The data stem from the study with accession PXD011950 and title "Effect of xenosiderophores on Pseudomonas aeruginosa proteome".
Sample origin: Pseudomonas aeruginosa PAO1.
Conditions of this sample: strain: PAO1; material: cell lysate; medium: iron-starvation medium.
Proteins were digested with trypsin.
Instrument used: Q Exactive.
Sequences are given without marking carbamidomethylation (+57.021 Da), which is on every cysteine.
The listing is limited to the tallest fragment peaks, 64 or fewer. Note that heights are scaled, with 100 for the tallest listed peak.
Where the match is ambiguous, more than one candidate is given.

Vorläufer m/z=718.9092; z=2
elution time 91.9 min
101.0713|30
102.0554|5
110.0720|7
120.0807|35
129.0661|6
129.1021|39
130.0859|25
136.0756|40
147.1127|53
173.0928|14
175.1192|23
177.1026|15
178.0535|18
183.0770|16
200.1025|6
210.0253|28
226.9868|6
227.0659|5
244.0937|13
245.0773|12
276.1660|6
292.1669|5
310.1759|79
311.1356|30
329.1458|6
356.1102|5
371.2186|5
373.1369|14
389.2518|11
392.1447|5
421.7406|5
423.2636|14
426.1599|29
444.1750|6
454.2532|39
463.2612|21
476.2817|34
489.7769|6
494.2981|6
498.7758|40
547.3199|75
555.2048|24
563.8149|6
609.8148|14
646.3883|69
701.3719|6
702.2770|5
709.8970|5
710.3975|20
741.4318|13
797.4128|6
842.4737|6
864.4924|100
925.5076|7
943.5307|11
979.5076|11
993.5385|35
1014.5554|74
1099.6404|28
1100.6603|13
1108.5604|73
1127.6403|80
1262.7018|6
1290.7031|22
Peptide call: RQETLLTTAIYK
How sure: 0.99
Alternative assignments: -
PTMs: none | Molecular formula: C64H109N17O20 | Theoretical neutral mass: 1435.8035 Da | Precursor mass error: +0.3 ppm | Backbone bonds with an ion: 6 of 11 | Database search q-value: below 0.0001 | Precursor neutral mass: 1435.804 Da | Order not fixed by the main ion series: R1-L6
Assignments: 147.1127 [y1+ +K], 310.1759 [y2+ +Y], 423.2636 [y3+ +I], 494.2981 [y4+ +A], 741.4318 [b6+], 371.2186 [b6++], 842.4737 [b7+ +T], 421.7406 [b7++], 943.5307 [b8+ +T], 1014.5554 [b9+ +A], 1127.6403 [b10+ +I], 1290.7031 [b11+ +Y], 129.1021 [y1-H2O+], 130.0859 [y1-NH3+], 292.1669 [y2-H2O+], 1262.7018 [y11-H2O+], 925.5076 [b8-H2O+], 463.2612 [b8-H2O++], 498.7758 [b9-H2O++], 1099.6404 [a10+], 709.8970 [prec-H2O++], 710.3975 [prec-NH3++], 101.0713 [imm Q], 102.0554 [imm E], 136.0756 [imm Y]
Probably co-isolated: EAQDEFAVASLTR, 2+, precursor 718.85. Ions: 175.1192 [y1+], 276.1660 [y2+], 329.1458 [b3+], 389.2518 [y3+], 444.1750 [b4+], 476.2817 [y4+], 547.3199 [y5+], 646.3883 [y6+], 864.4924 [y8+], 993.5385 [y9+], 1108.5604 [y10+]